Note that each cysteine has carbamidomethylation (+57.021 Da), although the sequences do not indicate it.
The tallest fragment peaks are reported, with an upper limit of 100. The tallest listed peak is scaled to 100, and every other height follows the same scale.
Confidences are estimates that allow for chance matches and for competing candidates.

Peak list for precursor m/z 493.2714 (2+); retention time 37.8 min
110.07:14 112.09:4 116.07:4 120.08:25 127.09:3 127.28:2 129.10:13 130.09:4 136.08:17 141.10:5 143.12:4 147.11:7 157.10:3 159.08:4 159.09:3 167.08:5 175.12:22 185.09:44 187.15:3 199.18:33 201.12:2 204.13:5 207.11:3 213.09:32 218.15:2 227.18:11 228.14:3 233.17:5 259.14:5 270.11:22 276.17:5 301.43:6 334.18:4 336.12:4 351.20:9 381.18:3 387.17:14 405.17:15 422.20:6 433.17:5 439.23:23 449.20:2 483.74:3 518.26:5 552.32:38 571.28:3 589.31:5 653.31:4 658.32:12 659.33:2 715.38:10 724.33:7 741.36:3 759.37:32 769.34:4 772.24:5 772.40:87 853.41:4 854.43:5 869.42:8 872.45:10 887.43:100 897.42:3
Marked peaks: immonium F at 120.08, y1-H2O at 129.10, y1-NH3 at 130.09, immonium Y at 136.08, y1 at 147.11, a2 at 199.18, y2 at 204.13, b2 at 227.18, y3-NH3 at 334.18, y3 at 351.20, y5 at 571.28, y6 at 658.32, y7-H2O at 741.36, y7 at 759.37, y8-H2O at 854.43, y8 at 872.45
Ranked matches:
* ILTSGYFGK, near certain
Modifications: none; Monoisotopic mass: 984.5280 Da; Mass error: +0.2 ppm; Explained intensity: 25%; Cleavages seen: 7 of 8; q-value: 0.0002; Observed mass: 984.528 Da

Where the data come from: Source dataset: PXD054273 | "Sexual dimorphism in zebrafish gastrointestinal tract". This sample is of Danio rerio origin. Conditions of this sample: material: gastrointestinal tract. Protease for the digest: trypsin. These are HCD spectra acquired on Q Exactive HF.